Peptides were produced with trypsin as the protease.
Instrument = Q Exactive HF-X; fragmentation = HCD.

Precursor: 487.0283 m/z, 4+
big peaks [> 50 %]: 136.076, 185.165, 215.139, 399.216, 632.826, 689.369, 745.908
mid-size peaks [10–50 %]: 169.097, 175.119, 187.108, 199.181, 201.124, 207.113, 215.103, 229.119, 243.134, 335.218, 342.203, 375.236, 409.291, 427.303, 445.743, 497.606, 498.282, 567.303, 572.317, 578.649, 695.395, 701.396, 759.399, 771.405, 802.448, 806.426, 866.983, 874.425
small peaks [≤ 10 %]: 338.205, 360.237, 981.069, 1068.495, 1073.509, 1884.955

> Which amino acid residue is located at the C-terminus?
R, that is, arginine.

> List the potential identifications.
IVEILLMKDRETNKSR (prob. 99%)

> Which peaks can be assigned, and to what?
y1 at 175.119, a2 at 185.165, b3 at 342.203, y7++ at 445.743, y12+++ at 497.606, y9++ at 567.303, y10++ at 632.826, y11++ at 689.369, y12++ at 745.908, y13++ at 802.448, y14++ at 866.983

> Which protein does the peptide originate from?
RNA binding motif protein, X-linked-like-1 (Rbmxl1, Q91VM5), residues 34 to 49 (other genes whose proteins hold it: 1).

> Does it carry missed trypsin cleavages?
The sequence shows 3: after K8, R10 and K14.

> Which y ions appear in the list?
y1, y7, y9, y10, y11, y12, y13 and y14.

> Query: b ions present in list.
b3.